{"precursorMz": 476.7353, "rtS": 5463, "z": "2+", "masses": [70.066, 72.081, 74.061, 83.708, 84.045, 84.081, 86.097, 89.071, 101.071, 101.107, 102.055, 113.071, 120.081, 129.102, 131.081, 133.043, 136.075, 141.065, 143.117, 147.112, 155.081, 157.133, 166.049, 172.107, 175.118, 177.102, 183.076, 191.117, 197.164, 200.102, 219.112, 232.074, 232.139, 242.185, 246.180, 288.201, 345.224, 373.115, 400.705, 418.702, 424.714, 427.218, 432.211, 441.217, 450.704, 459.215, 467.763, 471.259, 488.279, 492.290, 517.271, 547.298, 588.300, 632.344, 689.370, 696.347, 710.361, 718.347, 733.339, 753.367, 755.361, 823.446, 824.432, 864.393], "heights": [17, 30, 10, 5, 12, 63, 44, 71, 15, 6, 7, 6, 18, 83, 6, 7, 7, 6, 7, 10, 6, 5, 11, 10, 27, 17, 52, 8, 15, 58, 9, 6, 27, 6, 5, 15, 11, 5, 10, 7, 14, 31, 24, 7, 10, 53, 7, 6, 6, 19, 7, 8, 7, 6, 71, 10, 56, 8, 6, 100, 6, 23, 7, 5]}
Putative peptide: AQGGM[Oxidation]FLGR
Conf.: 99%
Modified residues: oxidation on M5 | Bond coverage: 7 of 8 | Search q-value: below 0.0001 | Order taken from the database: G4-M5
Fragment annotation: 175.12 y1; 232.14 y2; 345.22 y3; 492.29 y4; 696.35 y6; 753.37 y7; 441.22 y8^2+; 200.10 b2; 632.34 y6-64; 689.37 y7-64; 864.39 y8-17; 183.08 b2-17; 172.11 a2; 84.05 imm. Q-17; 86.10 imm. L/I; 101.07 imm. Q; 120.08 imm. F

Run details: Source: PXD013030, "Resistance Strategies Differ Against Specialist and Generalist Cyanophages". Sample conditions: organism: Synechococcus; treatment: cyanophage infection. Peptides were produced with trypsin as the protease. Which instrument and fragmentation? Q Exactive and HCD.